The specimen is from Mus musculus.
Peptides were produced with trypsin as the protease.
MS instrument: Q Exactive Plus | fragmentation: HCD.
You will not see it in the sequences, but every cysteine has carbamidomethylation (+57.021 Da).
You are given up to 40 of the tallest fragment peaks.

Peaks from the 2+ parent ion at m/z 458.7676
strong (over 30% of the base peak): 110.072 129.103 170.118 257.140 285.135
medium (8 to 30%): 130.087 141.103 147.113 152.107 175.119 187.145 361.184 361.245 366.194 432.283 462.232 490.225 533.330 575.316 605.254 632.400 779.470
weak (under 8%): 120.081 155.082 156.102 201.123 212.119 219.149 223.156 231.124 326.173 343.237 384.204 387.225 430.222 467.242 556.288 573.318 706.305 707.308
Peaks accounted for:
mz,ion
147.11,y1 +K
361.25,y2 +K(hib)
432.28,y3 +A
533.33,y4 +T
632.40,y5 +V
779.47,y6 +F
285.14,b2 +HF
384.20,b3 +V
556.29,b5 +TA
129.10,y1-H2O
130.09,y1-NH3
343.24,y2-H2O
366.19,b3-H2O
467.24,b4-H2O
257.14,a2
201.12,internal-VT
387.23,internal-TAK(hib)
110.07,H immonium
120.08,F immonium
Shortlist:
* HFVTAK(hib)K | fairly high
Molecular formula: C43H69N11O11 | Monoisotopic mass: 915.5178 Da | Precursor mass error: +3.1 ppm | Bond coverage: 6 of 6 | From protein: Mitofusin-2 (Mfn2, Q80U63) | Taxon: Mus musculus | Stretches of unproven order: none